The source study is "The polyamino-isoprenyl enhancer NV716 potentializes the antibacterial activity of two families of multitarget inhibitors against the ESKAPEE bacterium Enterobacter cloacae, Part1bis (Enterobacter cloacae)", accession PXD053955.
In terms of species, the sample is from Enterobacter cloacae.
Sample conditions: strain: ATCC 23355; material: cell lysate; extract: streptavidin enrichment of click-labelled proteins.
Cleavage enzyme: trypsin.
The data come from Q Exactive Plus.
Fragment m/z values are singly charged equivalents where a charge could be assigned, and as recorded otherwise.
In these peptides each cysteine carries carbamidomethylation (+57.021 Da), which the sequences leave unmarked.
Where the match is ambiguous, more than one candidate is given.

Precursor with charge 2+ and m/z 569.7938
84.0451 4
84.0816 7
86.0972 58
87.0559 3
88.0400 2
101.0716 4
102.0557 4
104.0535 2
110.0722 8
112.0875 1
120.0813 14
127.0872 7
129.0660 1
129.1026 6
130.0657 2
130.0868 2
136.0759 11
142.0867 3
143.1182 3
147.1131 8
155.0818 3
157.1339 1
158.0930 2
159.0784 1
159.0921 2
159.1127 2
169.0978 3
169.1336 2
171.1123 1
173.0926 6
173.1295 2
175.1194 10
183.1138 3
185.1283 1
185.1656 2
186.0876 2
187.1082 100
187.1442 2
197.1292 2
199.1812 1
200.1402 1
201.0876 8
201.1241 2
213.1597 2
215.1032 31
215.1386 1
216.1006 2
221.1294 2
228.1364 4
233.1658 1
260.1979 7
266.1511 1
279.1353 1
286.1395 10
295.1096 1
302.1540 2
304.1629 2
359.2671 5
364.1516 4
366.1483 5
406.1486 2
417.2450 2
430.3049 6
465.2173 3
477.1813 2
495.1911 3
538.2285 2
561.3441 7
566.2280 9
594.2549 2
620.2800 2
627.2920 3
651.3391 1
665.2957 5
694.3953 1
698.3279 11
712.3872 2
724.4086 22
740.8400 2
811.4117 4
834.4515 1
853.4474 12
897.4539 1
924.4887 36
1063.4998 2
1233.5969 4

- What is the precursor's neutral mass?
  The neutral mass is 1137.573 Da, from (m/z − 1.00728) × 2.

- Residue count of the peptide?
  The peptide has 10 residues.

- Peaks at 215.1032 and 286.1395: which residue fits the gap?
  The residue matching the gap of 71.0363 is alanine (A), residue mass 71.0371.

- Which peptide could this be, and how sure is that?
  #1 DVAEYMAVLK (confidence 0.99)

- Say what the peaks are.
  - 187.1082: a2
- 86.0972: Imm-L/I
- 924.4887: y8
- 215.1032: b2
- 724.4086: y6
- 853.4474: y7
- 136.0759: Imm-Y
- 286.1395: b3
- 147.1131: y1
- 201.0876: internal-AE
- 561.3441: y5
- 84.0816: Imm-K-17
- 260.1979: y2
- 129.1026: y1-18
- 173.0926: internal-AE-28
- 430.3049: y4
- 359.2671: y3
- 366.1483: internal-YMA
- 84.0451: Imm-E-18
- 102.0557: Imm-E
- 364.1516: internal-AEY
- 143.1182: internal-VA-28
- 465.2173: internal-YMAV
- 495.1911: internal-AEYM
- 130.0868: y1-17
- 104.0535: Imm-M
- 88.0400: a1
- 185.1656: internal-VL-28
- 302.1540: internal-MAV
- 213.1597: internal-VL
- 171.1123: internal-VA
- 295.1096: internal-YM